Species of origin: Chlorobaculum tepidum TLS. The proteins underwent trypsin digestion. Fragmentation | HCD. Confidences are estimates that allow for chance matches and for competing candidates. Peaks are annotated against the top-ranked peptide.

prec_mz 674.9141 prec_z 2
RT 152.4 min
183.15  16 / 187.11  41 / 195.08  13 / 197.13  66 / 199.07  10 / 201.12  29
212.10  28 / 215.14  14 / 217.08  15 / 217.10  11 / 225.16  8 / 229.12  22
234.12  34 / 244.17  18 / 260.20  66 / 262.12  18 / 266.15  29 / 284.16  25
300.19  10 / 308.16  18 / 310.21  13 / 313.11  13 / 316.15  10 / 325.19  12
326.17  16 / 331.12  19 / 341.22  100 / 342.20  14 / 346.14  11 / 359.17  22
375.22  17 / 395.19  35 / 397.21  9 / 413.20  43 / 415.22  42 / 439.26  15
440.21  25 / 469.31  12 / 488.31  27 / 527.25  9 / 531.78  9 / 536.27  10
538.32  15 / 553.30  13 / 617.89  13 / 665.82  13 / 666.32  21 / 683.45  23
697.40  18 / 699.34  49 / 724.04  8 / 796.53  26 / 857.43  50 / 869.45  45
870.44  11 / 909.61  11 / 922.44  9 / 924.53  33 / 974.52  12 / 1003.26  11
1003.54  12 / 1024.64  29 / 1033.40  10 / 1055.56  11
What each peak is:
* 244.17 = y2 +PK
* 341.22 = y3 +P
* 469.31 = y4 +K
* 683.45 = y6 +TI
* 796.53 = y7 +I
* 909.61 = y8 +L
* 1024.64 = y9 +D
* 617.89 = y11++ +PL
* 212.10 = b2 +NP
* 325.19 = b3 +L
* 440.21 = b4 +D
* 553.30 = b5 +L
* 195.08 = b2-NH3
* 308.16 = b3-NH3
* 536.27 = b5-NH3
* 326.17 = int PLD
* 342.20 = int LDL
* 439.26 = int PLDL
Top candidate: NPLDLITIKPPK
Estimated confidence: 0.99
Other contenders: none
Formula: C63H109N15O17
Monoisotopic mass: 1347.8126 Da
Explained intensity: 28%
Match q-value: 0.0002
Precursor neutral mass: 1347.814 Da
Cleavage: one end was not made by the enzyme
Residues the ladder does not order: T7-I8, P11-K12